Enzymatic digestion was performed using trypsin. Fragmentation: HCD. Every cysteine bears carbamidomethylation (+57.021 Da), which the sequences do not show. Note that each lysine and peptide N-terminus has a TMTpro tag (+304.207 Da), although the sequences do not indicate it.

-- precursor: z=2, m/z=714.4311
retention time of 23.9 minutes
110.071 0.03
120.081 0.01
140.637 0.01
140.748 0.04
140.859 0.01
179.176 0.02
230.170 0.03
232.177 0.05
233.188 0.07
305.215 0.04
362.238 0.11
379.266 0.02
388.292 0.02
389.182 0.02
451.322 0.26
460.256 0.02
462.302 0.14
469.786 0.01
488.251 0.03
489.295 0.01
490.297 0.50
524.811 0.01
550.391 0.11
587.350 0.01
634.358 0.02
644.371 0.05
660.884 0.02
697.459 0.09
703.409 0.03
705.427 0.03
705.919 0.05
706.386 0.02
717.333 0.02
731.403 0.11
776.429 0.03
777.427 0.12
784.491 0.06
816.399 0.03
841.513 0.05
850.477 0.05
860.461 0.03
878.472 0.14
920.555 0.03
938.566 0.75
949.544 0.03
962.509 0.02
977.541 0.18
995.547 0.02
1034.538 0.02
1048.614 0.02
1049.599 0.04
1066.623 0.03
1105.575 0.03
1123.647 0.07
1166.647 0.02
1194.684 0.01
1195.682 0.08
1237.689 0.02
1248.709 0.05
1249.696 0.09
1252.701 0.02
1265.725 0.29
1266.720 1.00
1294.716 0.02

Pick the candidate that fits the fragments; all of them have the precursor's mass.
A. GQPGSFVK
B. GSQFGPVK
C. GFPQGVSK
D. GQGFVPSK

Option: A; peptide: GQPGSFVK. Matched b and y fragment ions: 15 for A, 7 for B, 4 for C and 7 for D.

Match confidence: confident, 99%
Matched peaks:
451.322,y(1) +K
550.391,y(2) +V
697.459,y(3) +F
784.491,y(4) +S
841.513,y(5) +G
938.566,y(6) +P
469.786,y(6)(2+)
1066.623,y(7) +Q
362.238,b(1) +G
490.297,b(2) +Q
587.350,b(3) +P
644.371,b(4) +G
731.403,b(5) +S
878.472,b(6) +F
977.541,b(7) +V
920.555,y(6)-H2O
1048.614,y(7)-H2O
1049.599,y(7)-NH3
524.811,y(7)-H2O(2+)
860.461,b(6)-H2O
462.302,a(2)
703.409,a(5)
850.477,a(6)
949.544,a(7)
705.427,prec-H2O(2+)
705.919,prec-NH3(2+)
389.182,internal PGSF
488.251,internal PGSFV
120.081,Imm-F
305.215,intact tag